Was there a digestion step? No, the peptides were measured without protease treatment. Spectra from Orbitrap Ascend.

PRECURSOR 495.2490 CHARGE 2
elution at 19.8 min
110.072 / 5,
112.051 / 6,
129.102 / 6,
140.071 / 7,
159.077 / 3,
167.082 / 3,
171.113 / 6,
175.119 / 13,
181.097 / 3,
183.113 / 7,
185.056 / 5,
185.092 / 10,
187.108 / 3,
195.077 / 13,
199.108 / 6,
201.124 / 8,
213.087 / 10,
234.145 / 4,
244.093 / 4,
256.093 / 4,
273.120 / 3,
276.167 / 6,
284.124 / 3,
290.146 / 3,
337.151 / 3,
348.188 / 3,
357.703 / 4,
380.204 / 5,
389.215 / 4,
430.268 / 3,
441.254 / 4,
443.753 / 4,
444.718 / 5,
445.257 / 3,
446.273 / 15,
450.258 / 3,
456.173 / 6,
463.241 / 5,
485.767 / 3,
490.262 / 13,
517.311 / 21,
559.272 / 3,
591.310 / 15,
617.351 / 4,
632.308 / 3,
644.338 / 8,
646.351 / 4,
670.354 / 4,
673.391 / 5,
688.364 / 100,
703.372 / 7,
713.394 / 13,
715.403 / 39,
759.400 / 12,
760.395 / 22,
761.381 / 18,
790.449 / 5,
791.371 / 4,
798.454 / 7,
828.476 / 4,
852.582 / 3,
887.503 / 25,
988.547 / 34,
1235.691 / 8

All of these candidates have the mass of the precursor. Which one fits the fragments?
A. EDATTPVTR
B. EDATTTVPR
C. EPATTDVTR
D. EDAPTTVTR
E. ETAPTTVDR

Option: E; peptide: ETAPTTVDR. Ion types: b and y; matched: 2 for A, 1 for B, 4 for C, 2 for D and 8 for E.

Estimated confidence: secure
Annotation:
y1 175.119
b2-18 213.087
y2-17 273.120
b3-18 284.124
y2 290.146
y7^2 380.204
y3 389.215
y4 490.262
y5 591.310
y6-18 670.354
y6 688.364
y7 759.400
Likely interfering peptide: ETGGEAGITR, 2+, precursor 495.75. Ions: y2 276.167, y4 446.273, y5 517.311, y6 646.351, y7 703.372, y8 760.395